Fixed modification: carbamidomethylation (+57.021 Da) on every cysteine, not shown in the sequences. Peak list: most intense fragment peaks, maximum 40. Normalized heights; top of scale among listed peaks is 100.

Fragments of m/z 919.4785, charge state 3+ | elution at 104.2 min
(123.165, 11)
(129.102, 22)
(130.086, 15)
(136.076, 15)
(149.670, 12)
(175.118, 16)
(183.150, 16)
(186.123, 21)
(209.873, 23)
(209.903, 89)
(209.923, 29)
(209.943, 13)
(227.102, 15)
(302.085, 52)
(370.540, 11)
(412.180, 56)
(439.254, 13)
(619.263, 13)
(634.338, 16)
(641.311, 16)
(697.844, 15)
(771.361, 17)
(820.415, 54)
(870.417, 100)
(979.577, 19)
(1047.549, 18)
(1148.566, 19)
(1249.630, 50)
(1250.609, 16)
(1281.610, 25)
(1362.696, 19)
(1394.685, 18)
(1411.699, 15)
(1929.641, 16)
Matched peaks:
ion	m/z
y6	634.338
y7	820.415
y9	1047.549
y11	1249.630
b6	771.361
b7	870.417
b11	1281.610
b11++	641.311
b12	1394.685
b12++	697.844
y1-H2O	129.102
y1-NH3	130.086
a2	186.123
internal PE	227.102
internal PEGQ	412.180
imm(Y)	136.076
Plausible peptides: {"NVYAHWVPEGQIITTNLWSAELSK": "fairly high, 90%"}
Chemical formula: C127H190N32O37
Monoisotopic mass: 2755.3970 Da
Precursor error: +6.1 ppm
Explained intensity: 54%
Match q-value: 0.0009
From protein: UDP-glucose 6-dehydrogenase 2 (UGD2, Q9LIA8)
Taxon: Arabidopsis thaliana
Observed mass: 2755.414 Da
Residues the ladder does not order: N1-W6, P8-Q11, N16-L17, S19-K24

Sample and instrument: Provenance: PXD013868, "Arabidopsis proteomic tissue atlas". The sample was obtained from Arabidopsis thaliana. Sample conditions: strain: Columbia-0; genotype: wild type. Peptides were generated by digestion with trypsin. These are HCD spectra acquired on Q Exactive HF.